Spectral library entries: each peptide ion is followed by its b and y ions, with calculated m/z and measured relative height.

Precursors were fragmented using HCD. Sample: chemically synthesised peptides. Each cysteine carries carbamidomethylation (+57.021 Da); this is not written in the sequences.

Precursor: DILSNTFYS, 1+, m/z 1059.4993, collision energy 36
(229.12,100)(b2) (269.11,11)(y2) (342.20,30)(b3) (429.23,10)(b4) (644.33,4)(b6)

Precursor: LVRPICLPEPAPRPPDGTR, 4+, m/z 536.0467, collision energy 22
(175.12,1)(y1) (213.16,2)(b2) (333.19,3)(y3) (355.19,13)(y10+++) (369.26,2)(b3) (370.22,21)(b6++) (426.76,25)(b7++) (430.56,45)(y12+++) (448.24,4)(y8++) (468.25,4)(y13+++)
(475.29,7)(b8++) (483.76,1)(y9++) (521.60,1)(y14+++) (532.29,100)(y10++) (539.81,12)(b9++) (579.40,3)(b5) (596.81,6)(y11++) (643.68,5)(y17+++) (645.33,88)(y12++) (701.88,4)(y13++)
(739.43,15)(b6) (852.51,21)(b7) (1078.61,2)(b9)

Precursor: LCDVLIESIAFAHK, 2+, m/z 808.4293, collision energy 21
(147.11,34)(y1) (274.12,48)(b2) (284.17,21)(y2) (355.21,16)(y3) (389.15,43)(b3) (488.22,69)(b4) (502.28,32)(y4) (573.31,46)(y5) (601.30,79)(b5) (686.40,29)(y6)
(714.39,41)(b6) (751.89,36)(y13++) (773.43,52)(y7) (843.43,26)(b7) (902.47,91)(y8) (1015.56,100)(y9) (1128.64,89)(y10) (1227.71,29)(y11) (1342.74,48)(y12)

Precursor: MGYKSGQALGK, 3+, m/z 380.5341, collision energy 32
(147.11,22)(y1) (159.11,1)(y3++) (189.07,7)(b2) (204.13,78)(y2) (284.13,1)(b5++) (287.17,1)(y6++) (317.22,36)(y3) (352.13,2)(b3) (388.26,28)(y4) (394.73,28)(y8++)
(476.27,4)(y9++) (480.23,1)(b4) (497.24,1)(b10++) (504.78,14)(y10++) (516.31,3)(y5) (573.34,25)(y6) (660.37,100)(y7) (752.34,2)(b7) (788.46,31)(y8) (823.38,1)(b8)

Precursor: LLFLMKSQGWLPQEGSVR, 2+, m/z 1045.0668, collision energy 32
(175.12,15)(y1) (227.18,35)(b2) (374.24,71)(b3) (418.24,23)(y4) (487.33,20)(b4) (547.28,7)(y5) (618.37,9)(b5) (736.39,16)(y13++) (746.46,4)(b6) (772.39,100)(y7)
(801.91,7)(y14++) (833.50,14)(b7) (858.45,9)(y15++) (885.48,32)(y8) (931.98,17)(y16++) (961.55,5)(b8) (1018.58,5)(b9) (1071.56,18)(y9) (1128.58,52)(y10) (1204.65,7)(b10)
(1256.64,29)(y11) (1317.74,9)(b11) (1343.67,88)(y12) (1471.77,42)(y13) (1602.81,22)(y14) (1715.89,6)(y15)

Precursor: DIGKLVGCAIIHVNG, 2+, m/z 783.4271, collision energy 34
(229.12,36)(b2) (286.14,11)(b3) (426.21,100)(y4) (527.32,76)(b5) (539.29,17)(y5) (626.39,49)(b6) (639.36,36)(b12++) (723.41,20)(y7) (914.48,22)(b9) (940.47,59)(y9)
(1027.56,27)(b10) (1039.54,40)(y10) (1140.64,38)(b11) (1152.62,31)(y11)

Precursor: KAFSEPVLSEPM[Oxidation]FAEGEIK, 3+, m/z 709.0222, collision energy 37
(147.11,40)(y1) (200.14,5)(b2) (260.20,51)(y2) (282.14,5)(b5++) (330.67,6)(b6++) (347.21,13)(b3) (389.24,3)(y3) (434.24,6)(b4) (446.26,50)(y4) (470.73,2)(y8++)
(519.25,47)(y9++) (563.28,100)(b5) (575.30,36)(y5) (646.34,47)(y6) (660.34,24)(b6) (759.40,91)(b7) (793.41,73)(y7) (872.49,23)(b8) (940.44,20)(y8) (959.52,7)(b9)
(1037.50,33)(y9) (1088.56,13)(b10) (1253.57,4)(y11) (1366.66,2)(y12)

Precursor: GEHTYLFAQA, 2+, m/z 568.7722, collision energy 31
(218.11,34)(y2) (289.15,9)(y3) (324.13,12)(b3) (351.17,3)(b6++) (424.70,8)(b7++) (425.18,26)(b4) (436.22,2)(y4) (460.22,6)(b8++) (588.24,36)(b5) (701.33,96)(b6)
(848.39,100)(b7) (919.43,52)(b8) (1047.49,3)(b9)

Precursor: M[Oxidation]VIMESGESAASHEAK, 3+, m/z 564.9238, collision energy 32
(147.11,29)(y1) (218.15,21)(y2) (247.11,59)(b2) (321.66,9)(y6++) (360.20,70)(b3) (400.70,26)(y8++) (484.25,25)(y4) (491.24,10)(b4) (537.25,51)(y11++) (571.28,64)(y5)
(601.77,33)(y12++) (620.28,11)(b5) (642.32,93)(y6) (667.29,100)(y13++) (713.36,54)(y7) (723.83,51)(y14++) (764.33,10)(b7) (800.39,91)(y8) (929.43,11)(y9) (986.45,42)(y10)
(1073.49,70)(y11) (1202.53,42)(y12)

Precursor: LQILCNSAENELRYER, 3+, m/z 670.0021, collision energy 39
(175.12,43)(y1) (242.15,100)(b2) (304.16,5)(y2) (355.23,13)(b3) (368.71,8)(y5++) (433.23,2)(y6++) (467.22,15)(y3) (490.25,15)(y7++) (554.77,5)(y8++) (590.29,8)(y9++)
(623.33,2)(y4) (628.35,1)(b5) (633.81,16)(y10++) (690.83,23)(y11++) (736.41,5)(y5) (770.84,50)(y12++) (827.39,58)(y13++) (865.45,1)(y6) (883.93,43)(y14++) (947.96,2)(y15++)
(979.50,3)(y7) (1108.54,2)(y8) (1179.58,2)(y9) (1266.61,2)(y10) (1380.65,1)(y11) (1540.68,1)(y12)

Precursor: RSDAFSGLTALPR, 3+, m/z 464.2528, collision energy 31
(175.12,28)(y1) (272.17,27)(y2) (279.17,7)(y5++) (332.66,6)(b6++) (385.26,36)(y3) (430.20,33)(b4) (456.29,68)(y4) (468.23,12)(b9++) (557.34,100)(y5) (577.27,27)(b5)
(664.30,14)(b6) (670.42,8)(y6) (721.33,77)(b7) (727.45,7)(y7) (834.41,24)(b8)